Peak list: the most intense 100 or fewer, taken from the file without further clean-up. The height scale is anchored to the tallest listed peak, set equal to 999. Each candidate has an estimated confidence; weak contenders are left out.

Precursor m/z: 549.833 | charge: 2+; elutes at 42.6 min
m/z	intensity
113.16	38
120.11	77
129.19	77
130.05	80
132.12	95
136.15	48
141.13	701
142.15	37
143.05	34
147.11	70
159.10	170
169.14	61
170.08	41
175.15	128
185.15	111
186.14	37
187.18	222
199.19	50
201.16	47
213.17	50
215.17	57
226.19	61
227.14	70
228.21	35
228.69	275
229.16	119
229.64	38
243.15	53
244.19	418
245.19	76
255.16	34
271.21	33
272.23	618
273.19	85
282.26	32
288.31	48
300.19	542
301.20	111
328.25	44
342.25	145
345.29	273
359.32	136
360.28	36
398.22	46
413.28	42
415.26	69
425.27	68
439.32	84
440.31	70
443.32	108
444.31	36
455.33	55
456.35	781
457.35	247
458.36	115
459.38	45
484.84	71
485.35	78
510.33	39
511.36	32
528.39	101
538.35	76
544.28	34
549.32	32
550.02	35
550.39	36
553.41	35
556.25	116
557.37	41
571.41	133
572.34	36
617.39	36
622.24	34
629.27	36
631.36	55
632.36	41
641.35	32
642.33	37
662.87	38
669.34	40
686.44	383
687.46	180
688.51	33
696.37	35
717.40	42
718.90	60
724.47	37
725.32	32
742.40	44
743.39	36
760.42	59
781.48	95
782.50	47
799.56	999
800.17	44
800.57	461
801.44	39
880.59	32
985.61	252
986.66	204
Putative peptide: IWIDILTPK
Probability: 99%
Other candidates: n/a
PTMs: none
Formula: C54H87N11O13
Monoisotopic mass: 1097.6485 Da
Cleavages seen: 8 of 8
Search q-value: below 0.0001
Taxon: Nitrosopumilus maritimus
Residues the ladder does not order: none
What each peak is:
130.05	y1-NH3
147.11	y1
159.10	imm(W)
226.19	y2-H2O
227.14	y2-NH3
244.19	y2
272.23	a2
282.26	b2-H2O
300.19	b2
328.25	y3-NH3
345.29	y3
413.28	b3
458.36	y4
459.38	y4 iso1
510.33	b4-H2O
528.39	b4
553.41	y5-H2O
571.41	y5
572.34	y5 iso1
641.35	b5
686.44	y6
687.46	y6 iso1
781.48	y7-H2O
799.56	y7
985.61	y8

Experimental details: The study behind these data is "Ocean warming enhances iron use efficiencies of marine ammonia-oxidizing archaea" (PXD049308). The biological source of the sample is Nitrosopumilus maritimus SCM1. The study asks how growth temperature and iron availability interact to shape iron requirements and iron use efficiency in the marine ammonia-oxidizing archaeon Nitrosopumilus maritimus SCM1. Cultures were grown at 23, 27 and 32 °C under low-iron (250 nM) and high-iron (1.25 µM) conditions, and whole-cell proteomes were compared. Digested with trypsin. The instrument was Orbitrap Fusion. Expect fragment mass errors of up to 0.5 m/z.